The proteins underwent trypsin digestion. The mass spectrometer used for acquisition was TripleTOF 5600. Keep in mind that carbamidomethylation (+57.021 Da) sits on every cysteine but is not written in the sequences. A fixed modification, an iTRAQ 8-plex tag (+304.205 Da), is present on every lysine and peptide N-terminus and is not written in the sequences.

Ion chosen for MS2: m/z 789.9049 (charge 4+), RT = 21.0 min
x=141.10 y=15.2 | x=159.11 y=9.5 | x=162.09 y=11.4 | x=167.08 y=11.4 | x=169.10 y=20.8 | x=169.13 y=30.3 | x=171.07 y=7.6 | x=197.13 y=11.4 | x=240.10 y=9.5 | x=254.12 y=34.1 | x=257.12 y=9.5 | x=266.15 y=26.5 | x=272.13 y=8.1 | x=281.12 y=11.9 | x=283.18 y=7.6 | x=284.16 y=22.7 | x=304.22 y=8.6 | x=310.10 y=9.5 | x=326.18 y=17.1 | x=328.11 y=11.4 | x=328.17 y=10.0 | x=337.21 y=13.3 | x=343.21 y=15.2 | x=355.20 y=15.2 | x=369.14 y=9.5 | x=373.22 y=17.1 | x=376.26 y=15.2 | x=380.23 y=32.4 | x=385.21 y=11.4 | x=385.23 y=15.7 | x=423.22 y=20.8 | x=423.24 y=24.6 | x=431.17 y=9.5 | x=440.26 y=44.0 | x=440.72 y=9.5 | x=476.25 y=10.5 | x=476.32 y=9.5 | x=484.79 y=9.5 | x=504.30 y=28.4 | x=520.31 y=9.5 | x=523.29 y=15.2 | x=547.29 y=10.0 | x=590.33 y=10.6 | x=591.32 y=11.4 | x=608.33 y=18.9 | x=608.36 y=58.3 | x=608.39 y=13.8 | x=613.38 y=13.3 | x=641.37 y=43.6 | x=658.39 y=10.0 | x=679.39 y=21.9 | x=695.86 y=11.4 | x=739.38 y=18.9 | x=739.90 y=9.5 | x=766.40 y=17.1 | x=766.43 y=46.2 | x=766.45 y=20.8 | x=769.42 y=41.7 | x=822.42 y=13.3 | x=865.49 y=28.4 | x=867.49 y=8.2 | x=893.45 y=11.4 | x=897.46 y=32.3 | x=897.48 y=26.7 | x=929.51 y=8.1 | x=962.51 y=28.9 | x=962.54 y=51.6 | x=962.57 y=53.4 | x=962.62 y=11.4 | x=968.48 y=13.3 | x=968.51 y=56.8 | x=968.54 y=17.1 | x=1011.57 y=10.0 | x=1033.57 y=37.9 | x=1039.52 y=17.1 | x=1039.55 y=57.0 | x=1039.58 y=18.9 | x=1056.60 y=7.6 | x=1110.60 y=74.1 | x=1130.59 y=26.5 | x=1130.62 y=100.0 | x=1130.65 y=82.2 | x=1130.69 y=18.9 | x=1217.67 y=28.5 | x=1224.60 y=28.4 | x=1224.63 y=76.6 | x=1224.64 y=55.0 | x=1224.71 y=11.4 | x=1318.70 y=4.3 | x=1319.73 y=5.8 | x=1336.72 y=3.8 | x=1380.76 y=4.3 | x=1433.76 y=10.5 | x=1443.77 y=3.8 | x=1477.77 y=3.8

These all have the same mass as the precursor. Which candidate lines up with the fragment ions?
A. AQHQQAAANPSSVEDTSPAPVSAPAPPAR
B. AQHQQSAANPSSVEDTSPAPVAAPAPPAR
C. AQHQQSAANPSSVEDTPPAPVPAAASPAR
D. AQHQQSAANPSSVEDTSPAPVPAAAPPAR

AQHQQAAANPSSVEDTSPAPVSAPAPPAR, option A. Matched b and y ions per candidate: 21 for A, 9 for B, 6 for C and 7 for D.

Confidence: 0.99
Fragment assignments: [(1130.62, "y12"), (1110.60, "b8"), (608.36, "y6"), (1039.55, "b7"), (968.51, "b6"), (1224.64, "b9"), (962.54, "y10"), (766.43, "y8"), (440.26, "y4"), (641.37, "b3"), (769.42, "b4"), (1033.57, "y11"), (169.13, "internal PV-CO"), (1217.67, "y13"), (504.30, "b2"), (865.49, "y9"), (897.48, "b5"), (266.15, "internal PAP"), (423.24, "y4-NH3"), (284.16, "internal PVS"), (679.39, "y7"), (169.10, "internal PA"), (739.38, "b12-H2O++"), (326.18, "y3-NH3"), (523.29, "internal PAPVSA"), (343.21, "y3"), (141.10, "internal PA-CO"), (355.20, "internal APVS"), (376.26, "b1"), (613.38, "a3"), (822.42, "y17-H2O++"), (197.13, "internal PV"), (591.32, "y6-NH3"), (695.86, "b11-H2O++"), (476.25, "b6-NH3++"), (1433.76, "y15"), (547.29, "b8-NH3++"), (257.12, "internal QQ"), (431.17, "internal SVED"), (476.32, "a2"), (1318.70, "y14"), (1477.77, "b12-H2O")]